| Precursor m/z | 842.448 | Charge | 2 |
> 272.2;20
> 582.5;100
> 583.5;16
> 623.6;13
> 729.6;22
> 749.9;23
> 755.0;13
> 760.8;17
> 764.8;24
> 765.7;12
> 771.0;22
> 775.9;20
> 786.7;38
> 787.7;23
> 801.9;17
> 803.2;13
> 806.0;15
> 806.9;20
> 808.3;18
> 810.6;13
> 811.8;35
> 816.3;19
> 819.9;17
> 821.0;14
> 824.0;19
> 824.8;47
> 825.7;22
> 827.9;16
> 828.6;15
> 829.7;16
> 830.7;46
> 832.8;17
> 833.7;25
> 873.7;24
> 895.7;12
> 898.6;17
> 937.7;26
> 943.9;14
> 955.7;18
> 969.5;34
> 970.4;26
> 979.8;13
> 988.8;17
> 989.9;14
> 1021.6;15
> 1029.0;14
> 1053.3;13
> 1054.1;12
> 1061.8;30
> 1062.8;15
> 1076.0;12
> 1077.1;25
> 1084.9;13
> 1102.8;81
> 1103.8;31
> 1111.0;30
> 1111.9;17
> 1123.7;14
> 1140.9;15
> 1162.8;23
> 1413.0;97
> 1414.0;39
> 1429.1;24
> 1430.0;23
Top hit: [-17.0265]-QLILATGMSGFPNVPR 0.90
Chemical formula: C76H122N20O21S | Explained intensity: 44% | Residues whose order the peaks leave open: Q1-A5, G7-M8, P12-V14, P15-R16
Fragment ions:
582.5  y5
729.6  y6 +F
786.7  y7 +G
873.7  y8 +S
1061.8  y10 +GM
1162.8  y11 +T
623.6  b6
811.8  b8 +GM
898.6  b9 +S
955.7  b10 +G
1102.8  b11 +F
1413.0  b14 +PNV
937.7  b10-H2O
833.7  prec-H2O++
583.5  y5 M+1
787.7  y7 M+1
1062.8  y10 M+1
1103.8  b11 M+1
1414.0  b14 M+1

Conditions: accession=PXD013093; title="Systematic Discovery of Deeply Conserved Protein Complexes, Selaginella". The sample was obtained from Selaginella moellendorffii. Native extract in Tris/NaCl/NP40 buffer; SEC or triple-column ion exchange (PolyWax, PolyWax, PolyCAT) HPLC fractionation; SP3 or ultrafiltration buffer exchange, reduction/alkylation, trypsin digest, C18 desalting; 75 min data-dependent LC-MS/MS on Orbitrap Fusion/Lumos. Sample conditions: run type: fraction series; material: green tissue; extract: native protein extract, size exclusion chromatography; fraction: SEC fraction 23. Protease for the digest: trypsin. Measurements were performed with Orbitrap Fusion Lumos as the instrument. Low-resolution MS/MS; allow 0.5 m/z on fragment masses.